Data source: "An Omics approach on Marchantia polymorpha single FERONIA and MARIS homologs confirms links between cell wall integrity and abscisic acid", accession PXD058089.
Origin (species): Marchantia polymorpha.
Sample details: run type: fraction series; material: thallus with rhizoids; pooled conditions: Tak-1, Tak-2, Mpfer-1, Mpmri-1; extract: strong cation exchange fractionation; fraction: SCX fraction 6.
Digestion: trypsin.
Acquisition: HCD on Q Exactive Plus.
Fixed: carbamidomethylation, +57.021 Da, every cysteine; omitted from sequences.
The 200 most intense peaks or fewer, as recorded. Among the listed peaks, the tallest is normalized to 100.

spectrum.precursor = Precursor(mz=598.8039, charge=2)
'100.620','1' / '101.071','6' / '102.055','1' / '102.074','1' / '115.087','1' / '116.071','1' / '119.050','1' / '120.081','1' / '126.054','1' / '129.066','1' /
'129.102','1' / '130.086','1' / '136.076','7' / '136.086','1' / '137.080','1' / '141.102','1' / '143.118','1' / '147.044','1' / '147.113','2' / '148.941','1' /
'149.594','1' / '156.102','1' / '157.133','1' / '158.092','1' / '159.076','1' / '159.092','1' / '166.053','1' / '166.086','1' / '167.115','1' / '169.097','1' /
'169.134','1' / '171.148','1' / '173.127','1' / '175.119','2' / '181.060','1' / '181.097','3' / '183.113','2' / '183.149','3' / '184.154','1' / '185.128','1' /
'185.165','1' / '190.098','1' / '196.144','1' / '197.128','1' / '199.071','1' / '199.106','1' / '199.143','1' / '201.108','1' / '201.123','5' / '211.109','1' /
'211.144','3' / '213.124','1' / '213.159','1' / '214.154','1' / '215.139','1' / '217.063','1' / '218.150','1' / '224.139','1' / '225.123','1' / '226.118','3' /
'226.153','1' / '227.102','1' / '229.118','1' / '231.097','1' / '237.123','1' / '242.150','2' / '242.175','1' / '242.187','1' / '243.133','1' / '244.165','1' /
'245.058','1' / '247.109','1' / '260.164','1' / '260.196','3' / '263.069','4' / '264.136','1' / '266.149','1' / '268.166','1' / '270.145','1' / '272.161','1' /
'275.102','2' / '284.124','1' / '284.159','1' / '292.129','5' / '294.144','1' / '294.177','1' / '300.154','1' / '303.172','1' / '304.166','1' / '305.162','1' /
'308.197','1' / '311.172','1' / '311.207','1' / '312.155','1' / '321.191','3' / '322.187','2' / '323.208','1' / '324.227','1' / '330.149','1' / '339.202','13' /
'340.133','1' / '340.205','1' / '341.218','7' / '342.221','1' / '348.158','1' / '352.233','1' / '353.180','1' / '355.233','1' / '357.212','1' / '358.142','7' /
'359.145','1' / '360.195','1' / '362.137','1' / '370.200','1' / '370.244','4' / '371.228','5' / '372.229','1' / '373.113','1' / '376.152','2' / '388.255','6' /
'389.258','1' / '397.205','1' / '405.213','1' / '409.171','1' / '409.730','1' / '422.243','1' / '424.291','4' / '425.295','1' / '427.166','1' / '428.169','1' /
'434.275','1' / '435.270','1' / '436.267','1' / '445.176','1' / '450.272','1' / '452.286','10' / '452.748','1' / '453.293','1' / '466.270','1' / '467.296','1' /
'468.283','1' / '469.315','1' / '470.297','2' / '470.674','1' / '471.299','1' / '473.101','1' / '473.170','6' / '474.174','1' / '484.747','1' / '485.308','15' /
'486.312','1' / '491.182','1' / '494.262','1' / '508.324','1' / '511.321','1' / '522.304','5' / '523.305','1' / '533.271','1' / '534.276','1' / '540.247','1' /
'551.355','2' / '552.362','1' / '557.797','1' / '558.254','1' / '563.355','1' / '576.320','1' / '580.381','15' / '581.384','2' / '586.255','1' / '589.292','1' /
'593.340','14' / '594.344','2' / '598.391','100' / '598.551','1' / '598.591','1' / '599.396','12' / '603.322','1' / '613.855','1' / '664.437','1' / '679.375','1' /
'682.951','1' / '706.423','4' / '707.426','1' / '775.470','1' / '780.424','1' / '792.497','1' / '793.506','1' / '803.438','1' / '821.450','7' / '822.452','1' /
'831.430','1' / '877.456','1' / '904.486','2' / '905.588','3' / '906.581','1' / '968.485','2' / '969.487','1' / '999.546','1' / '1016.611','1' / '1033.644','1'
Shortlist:
- EVM(ox)DIASIFR: 0.99
Calculated mass: 1195.5907 Da
Precursor mass error: +2.1 ppm
Matched intensity: 20%
Bonds covered: 8 of 9
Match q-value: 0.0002
Order not fixed by the main ion series: E1-V2
Assigned peaks: y5 593.34, y7 821.45, b3-H2O 358.14, b4-H2O 473.17, a2 201.12, y4 522.30, y6 706.42, y8-CH4SO 904.49, y8 968.49, y1 175.12, y2 322.19, y5 isotope 594.34, b3 376.15, y7 isotope 822.45, b2 229.12, y8-CH4SO^2+ 452.75, y3 435.27, imm. F 120.08, y2-NH3 305.16, b5-H2O 586.26, b2-H2O 211.11, a1 102.06, b4-H2O isotope 474.17, b4 491.18, y6 isotope 707.43, y4 isotope 523.31, a3 348.16, b3-H2O isotope 359.15, b3-CH4SO 312.16, y8 isotope 969.49, VM(ox)D internal 362.14, y1-NH3 158.09, y8^2+ 484.75, y7-H2O 803.44, DIA internal 300.15, IAS internal 272.16
Probably co-isolated: YQIQIPLPPK/2 at m/z 598.86, with y1 147.11, y2 244.17, b2 292.13, y3 341.22, b3 405.21, b4 533.27, y5 551.36, y6 664.44, y7 792.50, y9 1033.64